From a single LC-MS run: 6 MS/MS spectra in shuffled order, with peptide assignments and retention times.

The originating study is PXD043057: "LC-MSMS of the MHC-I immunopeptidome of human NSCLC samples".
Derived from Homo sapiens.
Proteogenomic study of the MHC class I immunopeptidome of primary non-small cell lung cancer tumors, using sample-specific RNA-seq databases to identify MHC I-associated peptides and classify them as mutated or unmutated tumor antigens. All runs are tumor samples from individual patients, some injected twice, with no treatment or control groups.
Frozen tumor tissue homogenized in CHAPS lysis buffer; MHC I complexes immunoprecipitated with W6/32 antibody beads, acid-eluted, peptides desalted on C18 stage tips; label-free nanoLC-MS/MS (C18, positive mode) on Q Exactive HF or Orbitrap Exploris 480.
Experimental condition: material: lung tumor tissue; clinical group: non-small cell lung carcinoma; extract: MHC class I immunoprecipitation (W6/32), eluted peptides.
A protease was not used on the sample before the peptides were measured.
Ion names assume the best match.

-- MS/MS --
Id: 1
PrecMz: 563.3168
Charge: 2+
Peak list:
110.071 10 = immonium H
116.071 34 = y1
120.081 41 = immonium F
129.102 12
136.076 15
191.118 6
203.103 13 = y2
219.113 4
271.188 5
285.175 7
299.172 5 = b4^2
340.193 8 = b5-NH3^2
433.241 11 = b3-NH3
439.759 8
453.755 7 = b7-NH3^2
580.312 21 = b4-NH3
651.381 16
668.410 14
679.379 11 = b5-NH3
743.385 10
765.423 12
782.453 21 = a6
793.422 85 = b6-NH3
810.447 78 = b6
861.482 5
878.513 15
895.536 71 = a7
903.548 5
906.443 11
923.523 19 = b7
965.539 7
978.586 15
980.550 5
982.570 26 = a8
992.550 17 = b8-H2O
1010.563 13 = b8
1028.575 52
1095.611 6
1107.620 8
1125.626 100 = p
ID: RRHFVNLSP
How sure: 99%
Recorded at 32.4 min

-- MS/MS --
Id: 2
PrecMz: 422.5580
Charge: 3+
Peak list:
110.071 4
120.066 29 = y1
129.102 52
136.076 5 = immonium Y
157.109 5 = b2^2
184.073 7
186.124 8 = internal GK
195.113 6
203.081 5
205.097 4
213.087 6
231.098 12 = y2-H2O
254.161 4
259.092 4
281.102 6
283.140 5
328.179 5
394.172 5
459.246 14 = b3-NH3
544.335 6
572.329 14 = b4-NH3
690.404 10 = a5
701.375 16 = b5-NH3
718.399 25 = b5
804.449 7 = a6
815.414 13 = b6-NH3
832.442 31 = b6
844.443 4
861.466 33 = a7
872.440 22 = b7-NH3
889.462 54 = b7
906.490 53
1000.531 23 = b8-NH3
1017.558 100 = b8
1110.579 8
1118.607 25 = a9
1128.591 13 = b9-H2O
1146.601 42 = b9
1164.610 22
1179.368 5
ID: RRYLENGKET
How sure: 99%
Recorded at 14.9 min

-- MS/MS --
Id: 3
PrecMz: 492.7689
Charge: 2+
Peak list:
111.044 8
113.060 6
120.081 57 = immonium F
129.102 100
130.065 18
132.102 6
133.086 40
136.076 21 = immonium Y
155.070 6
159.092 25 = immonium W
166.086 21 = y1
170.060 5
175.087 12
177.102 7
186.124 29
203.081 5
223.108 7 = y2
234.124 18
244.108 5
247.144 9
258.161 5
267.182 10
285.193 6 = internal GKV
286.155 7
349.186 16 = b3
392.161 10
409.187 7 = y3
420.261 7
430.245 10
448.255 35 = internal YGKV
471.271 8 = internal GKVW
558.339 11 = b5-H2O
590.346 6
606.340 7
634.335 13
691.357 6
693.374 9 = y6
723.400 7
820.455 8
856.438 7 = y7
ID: KYGKVWGF
How sure: 99%
Recorded at 54.1 min

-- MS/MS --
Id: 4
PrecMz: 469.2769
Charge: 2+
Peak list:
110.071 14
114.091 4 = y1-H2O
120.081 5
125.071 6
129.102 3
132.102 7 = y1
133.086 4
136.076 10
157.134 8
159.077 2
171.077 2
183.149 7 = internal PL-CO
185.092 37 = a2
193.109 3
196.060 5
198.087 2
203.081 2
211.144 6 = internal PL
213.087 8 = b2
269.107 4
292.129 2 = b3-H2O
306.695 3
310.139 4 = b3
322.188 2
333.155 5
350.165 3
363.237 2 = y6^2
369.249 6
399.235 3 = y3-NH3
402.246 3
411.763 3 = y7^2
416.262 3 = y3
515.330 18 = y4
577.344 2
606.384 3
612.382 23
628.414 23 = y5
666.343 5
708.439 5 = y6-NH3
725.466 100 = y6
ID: DPPLVQRL
How sure: 99%
Recorded at 47.4 min

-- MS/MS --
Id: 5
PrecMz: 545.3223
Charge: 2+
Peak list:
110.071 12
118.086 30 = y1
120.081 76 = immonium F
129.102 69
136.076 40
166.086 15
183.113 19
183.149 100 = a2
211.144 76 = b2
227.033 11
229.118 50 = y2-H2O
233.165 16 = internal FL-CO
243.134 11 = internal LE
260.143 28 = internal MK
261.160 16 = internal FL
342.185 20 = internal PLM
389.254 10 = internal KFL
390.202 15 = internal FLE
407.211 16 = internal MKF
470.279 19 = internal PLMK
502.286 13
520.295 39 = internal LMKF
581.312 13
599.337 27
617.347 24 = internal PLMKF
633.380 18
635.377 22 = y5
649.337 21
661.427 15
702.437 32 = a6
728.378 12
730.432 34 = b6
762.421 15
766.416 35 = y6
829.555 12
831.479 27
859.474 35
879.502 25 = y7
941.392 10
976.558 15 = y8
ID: LPLMKFLEV
How sure: 99%
Recorded at 84.7 min

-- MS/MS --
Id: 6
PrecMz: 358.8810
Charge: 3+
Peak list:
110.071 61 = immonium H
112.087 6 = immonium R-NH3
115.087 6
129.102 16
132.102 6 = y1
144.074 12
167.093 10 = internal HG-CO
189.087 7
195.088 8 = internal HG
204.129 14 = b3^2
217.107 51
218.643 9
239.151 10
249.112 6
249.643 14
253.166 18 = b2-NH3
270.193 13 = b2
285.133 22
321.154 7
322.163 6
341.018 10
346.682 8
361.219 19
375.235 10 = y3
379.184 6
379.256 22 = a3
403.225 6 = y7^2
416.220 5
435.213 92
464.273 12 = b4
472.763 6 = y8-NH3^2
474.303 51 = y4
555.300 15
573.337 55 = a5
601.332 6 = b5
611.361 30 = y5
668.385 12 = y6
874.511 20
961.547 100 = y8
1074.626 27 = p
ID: LRHGHVRSL
How sure: 99%
Recorded at 15.8 min